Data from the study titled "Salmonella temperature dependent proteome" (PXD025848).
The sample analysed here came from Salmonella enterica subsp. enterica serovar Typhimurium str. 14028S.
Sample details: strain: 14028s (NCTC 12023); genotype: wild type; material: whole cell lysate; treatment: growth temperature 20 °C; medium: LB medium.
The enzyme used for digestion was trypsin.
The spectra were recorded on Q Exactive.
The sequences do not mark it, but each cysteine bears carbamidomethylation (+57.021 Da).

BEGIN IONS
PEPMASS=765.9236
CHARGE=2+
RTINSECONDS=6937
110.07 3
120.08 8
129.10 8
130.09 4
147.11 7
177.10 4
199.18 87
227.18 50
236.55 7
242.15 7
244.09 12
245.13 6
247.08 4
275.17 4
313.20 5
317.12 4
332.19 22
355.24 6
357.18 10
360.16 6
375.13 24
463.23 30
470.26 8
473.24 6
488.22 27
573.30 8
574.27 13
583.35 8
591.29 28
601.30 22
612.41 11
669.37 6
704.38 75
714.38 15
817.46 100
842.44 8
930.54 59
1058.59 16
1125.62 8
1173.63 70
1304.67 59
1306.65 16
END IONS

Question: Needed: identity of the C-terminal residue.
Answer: K, lysine.

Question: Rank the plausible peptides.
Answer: LIMDQIILQMGQK [confident]

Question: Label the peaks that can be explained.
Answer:
817.46: y7
199.18: a2
704.38: y6
1173.63: y10
930.54: y8
1304.67: y11
227.18: b2
463.23: y4
591.29: y5
488.22: IMDQ internal
375.13: MDQ internal
601.30: b5
332.19: y3
574.27: y5-17
244.09: DQ internal
357.18: DQI internal
129.10: y1-18
470.26: DQII internal
242.15: QI internal
147.11: y1
245.13: IM internal
360.16: IMD internal
355.24: QII internal
473.24: b4
275.17: y2
247.08: MD internal
130.09: y1-17

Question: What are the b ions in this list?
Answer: b2, b4 and b5.